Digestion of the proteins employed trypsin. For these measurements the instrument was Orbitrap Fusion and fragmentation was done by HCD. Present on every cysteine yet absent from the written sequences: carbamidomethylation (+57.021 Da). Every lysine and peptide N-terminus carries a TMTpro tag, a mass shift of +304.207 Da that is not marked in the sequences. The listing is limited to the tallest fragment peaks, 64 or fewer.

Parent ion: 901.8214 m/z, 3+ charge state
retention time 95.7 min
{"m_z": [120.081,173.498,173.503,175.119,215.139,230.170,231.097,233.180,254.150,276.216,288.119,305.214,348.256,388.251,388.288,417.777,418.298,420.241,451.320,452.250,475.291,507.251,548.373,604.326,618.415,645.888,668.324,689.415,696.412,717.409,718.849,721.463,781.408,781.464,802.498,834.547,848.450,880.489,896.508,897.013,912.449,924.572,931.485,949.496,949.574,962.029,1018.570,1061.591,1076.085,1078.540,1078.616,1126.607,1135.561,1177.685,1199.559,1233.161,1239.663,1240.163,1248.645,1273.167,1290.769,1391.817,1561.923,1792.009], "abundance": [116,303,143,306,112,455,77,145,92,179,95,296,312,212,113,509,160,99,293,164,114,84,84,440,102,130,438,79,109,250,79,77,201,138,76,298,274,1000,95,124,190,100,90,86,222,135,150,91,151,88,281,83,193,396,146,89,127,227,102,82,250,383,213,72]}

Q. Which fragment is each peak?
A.
- 175.119: y1 +R
- 721.463: y3 +NK
- 834.547: y4 +I
- 417.777: y4 2+
- 949.574: y5 +D
- 475.291: y5 2+
- 1078.616: y6 +E
- 1177.685: y7 +V
- 1290.769: y8 +I
- 645.888: y8 2+
- 1391.817: y9 +T
- 696.412: y9 2+
- 1561.923: y11 +GI
- 781.464: y11 2+
- 1792.009: y13 +TE
- 896.508: y13 2+
- 962.029: y14 2+ +M
- 1018.570: y15 2+ +I
- 1076.085: y16 2+ +D
- 1126.607: y17 2+ +T
- 452.250: b1 +M(ox)
- 668.324: b3 +TD
- 781.408: b4 +I
- 912.449: b5 +M
- 1199.559: b8 +TEG
- 1061.591: y6-NH3
- 604.326: b3-CH4SO
- 717.409: b4-CH4SO
- 848.450: b5-CH4SO
- 949.496: b6-CH4SO
- 1078.540: b7-CH4SO
- 1135.561: b8-CH4SO
- 1248.645: b9-CH4SO
- 880.489: precursor-CH4SO 3+
- 215.139: int. IT
- 231.097: int. TE
- 288.119: int. TEG
- 305.214: tag ion
- 897.013: y13 2+ isotope

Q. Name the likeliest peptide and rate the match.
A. M(ox)TDIMTEGITIVEDINKR (99%)

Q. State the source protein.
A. Syntaxin-binding protein 1 (Stxbp1, P61765), residues 47 to 64.

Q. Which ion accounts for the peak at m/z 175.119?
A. The m/z 175.119 peak is y1, meaning the last residue (R), charge 1+.